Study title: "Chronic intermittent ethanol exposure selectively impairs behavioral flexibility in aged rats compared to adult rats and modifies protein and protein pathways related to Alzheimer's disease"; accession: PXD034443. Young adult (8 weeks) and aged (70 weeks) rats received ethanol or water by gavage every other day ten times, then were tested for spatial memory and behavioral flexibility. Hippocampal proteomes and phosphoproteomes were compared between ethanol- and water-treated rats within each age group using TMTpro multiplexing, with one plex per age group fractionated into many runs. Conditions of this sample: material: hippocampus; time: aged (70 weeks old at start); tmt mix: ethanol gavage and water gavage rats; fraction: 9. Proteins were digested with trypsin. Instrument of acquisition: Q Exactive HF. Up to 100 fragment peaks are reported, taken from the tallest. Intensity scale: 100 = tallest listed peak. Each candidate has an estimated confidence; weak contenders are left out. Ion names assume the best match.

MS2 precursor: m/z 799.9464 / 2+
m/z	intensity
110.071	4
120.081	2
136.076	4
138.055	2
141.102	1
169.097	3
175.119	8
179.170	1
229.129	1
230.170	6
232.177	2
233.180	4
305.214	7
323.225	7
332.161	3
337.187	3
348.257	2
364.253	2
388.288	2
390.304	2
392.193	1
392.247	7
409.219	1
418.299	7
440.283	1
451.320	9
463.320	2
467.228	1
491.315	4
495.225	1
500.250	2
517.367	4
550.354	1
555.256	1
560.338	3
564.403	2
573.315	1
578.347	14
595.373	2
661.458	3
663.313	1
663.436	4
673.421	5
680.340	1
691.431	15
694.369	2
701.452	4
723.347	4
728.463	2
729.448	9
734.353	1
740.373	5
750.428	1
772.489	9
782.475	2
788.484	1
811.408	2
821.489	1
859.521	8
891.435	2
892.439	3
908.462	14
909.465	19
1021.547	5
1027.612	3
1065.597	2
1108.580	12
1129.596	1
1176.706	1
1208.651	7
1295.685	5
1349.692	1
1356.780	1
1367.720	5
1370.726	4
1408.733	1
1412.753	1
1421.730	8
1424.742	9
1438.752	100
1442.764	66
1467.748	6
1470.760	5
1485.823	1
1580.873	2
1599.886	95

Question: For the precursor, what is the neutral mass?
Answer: 1597.878 Da, found by subtracting 1.00728 from the m/z and multiplying the difference by 2.

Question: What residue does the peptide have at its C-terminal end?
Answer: The residue is arginine (R).

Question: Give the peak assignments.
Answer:
691.431  b4
578.347  b3
908.462  y8
1108.580  y10
859.521  b6
175.119  y1
392.247  b1
305.214  tag ion
1021.547  y9
740.373  y6
673.421  b4-H2O
491.315  b2
723.347  y6-NH3
663.436  a4
136.076  immonium Y
560.338  b3-H2O
1027.612  b8
332.161  internal-PAY
337.187  internal-PAPA
891.435  y8-NH3
364.253  a1
463.320  a2
811.408  y7
500.250  internal-PAPAY
663.313  internal-PAPAYY
788.484  b5
392.193  y3-NH3
495.225  internal-PAYY
555.256  y4-NH3
409.219  y3
229.129  y2-NH3
550.354  a3

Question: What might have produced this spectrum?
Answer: [TMTpro]-SVSIPAPAYYAR
Est. probability: 0.99

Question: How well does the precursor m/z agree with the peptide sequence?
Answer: Since the calculated m/z is 799.9467, the error works out to -0.4 ppm.

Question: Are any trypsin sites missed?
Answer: Missed cleavages: none.

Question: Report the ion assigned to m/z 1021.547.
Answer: m/z 1021.547 represents y9, namely the last 9 residues (IPAPAYYAR), charge 1+.

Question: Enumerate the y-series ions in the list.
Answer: y1, y3, y6, y7, y8, y9 and y10.